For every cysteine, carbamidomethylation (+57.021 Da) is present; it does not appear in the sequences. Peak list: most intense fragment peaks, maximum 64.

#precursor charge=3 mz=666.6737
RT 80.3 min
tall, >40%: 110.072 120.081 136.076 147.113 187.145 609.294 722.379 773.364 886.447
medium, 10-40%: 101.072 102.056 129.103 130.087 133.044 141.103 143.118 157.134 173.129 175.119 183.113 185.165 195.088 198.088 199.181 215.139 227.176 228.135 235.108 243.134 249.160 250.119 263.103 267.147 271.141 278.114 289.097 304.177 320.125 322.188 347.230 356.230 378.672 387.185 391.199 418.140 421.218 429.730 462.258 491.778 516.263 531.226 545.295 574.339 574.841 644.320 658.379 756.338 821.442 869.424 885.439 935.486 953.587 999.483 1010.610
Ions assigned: 147.113 [y1] | 347.230 [y3] | 462.258 [y4] | 609.294 [y5] | 722.379 [y6] | 885.439 [y7] | 999.483 [y8] | 356.230 [b2] | 516.263 [b3] | 644.320 [b4] | 773.364 [b5] | 387.185 [b5++] | 886.447 [b6] | 129.103 [y1-H2O] | 130.087 [y1-NH3] | 545.295 [y5-CH4SO] | 658.379 [y6-CH4SO] | 821.442 [y7-CH4SO] | 935.486 [y8-CH4SO] | 250.119 [b3-NH3++] | 756.338 [b5-NH3] | 378.672 [b5-NH3++] | 869.424 [b6-NH3] | 391.199 [int. LNY] | 418.140 [int. CQE] | 531.226 [int. CQEL] | 101.072 [immonium Q] | 102.056 [immonium E] | 133.044 [immonium C(cam)] | 136.076 [immonium Y]
Top hit: LK(gg)CQELLNYIM(ox)DTVK
Confidence: 99%
Other candidates: nothing close
Theoretical neutral mass: 1996.9962 Da | Precursor mass error: +1.5 ppm | Explained intensity: 51% | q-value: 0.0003 | Protein match: Serine-protein kinase ATM (ATM, Q13315) | Residues: 115-129 | Species: Homo sapiens | Order taken from the database: L1-K2, T13-V14

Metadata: Source species: Homo sapiens. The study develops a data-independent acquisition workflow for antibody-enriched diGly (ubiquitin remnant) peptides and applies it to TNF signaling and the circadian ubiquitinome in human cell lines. Sample conditions: strain: U2OS; material: cells; treatment: MG132 (proteasome inhibitor); dose: 10 µM; time: 4 h; medium: DMEM with 10% fetal bovine serum; extract: diGly (K-ε-GG) antibody enrichment; fraction: pool P2. Digestion protease: trypsin. Instrument = Q Exactive; fragmentation = HCD.